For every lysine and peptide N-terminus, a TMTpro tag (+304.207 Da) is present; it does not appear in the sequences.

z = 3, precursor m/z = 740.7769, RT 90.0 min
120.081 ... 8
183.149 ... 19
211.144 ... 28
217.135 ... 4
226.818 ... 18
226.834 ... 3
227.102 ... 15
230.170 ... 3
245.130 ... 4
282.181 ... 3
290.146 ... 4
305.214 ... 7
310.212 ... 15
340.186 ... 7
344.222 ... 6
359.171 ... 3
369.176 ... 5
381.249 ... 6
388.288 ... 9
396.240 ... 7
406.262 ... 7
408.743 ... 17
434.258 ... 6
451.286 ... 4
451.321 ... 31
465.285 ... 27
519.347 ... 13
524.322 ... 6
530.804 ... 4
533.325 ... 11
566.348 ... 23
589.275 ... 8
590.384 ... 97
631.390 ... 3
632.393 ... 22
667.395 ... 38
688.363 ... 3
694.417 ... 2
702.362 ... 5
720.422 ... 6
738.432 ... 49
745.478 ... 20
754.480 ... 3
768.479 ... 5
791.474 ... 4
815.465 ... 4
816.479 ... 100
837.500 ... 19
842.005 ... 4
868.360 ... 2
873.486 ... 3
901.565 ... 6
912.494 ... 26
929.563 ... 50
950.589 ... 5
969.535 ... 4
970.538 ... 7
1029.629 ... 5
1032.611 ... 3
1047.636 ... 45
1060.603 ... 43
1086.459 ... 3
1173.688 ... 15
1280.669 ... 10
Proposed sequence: TLAPEIMIPLVATDK
ID confidence: 0.99
Mods: only the fixed ones | Calculated monoisotopic mass: 2219.3096 Da | Precursor mass error: -0.3 ppm | Matched intensity: 71% | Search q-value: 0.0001 | Taxon: Bdellovibrio bacteriovorus | Order not shown by the fragments: P4-E5
Ion assignments: 451.32 [y(1)] | 566.35 [y(2)] | 667.40 [y(3)] | 738.43 [y(4)] | 837.50 [y(5)] | 950.59 [y(6)] | 1047.64 [y(7)] | 524.32 [y(7)^2] | 406.26 [b(1)] | 519.35 [b(2)] | 590.38 [b(3)] | 816.48 [b(5)] | 929.56 [b(6)] | 1060.60 [b(7)] | 1173.69 [b(8)] | 720.42 [y(4)-H2O] | 1029.63 [y(7)-H2O] | 694.42 [y(10)-NH3^2] | 901.57 [a(6)] | 1032.61 [a(7)] | 183.15 [IP-CO internal] | 211.14 [IP internal] | 227.10 [PE internal] | 245.13 [IM internal] | 282.18 [LAP internal] | 310.21 [PLV internal] | 340.19 [PEI internal] | 381.25 [PLVA internal] | 305.21 [intact tag]
Apparently also in the isolation window: EVVLPFNKFPGVDPLLGPEMR, charge 4, m/z 741.42; its peaks: 533.33 [b(2)] | 589.28 [y(5)] | 632.39 [b(3)] | 702.36 [y(6)] | 745.48 [b(4)] | 912.49 [y(8)] | 1280.67 [y(12)]

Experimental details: The specimen is from Bdellovibrio bacteriovorus HD100. Experimental condition: strain: HD100 and K-12 MG1655; material: cell pellet; genotype: wild type; medium: Ca/HEPES buffer. The proteins were cleaved with trypsin. Spectra from Orbitrap Fusion Lumos.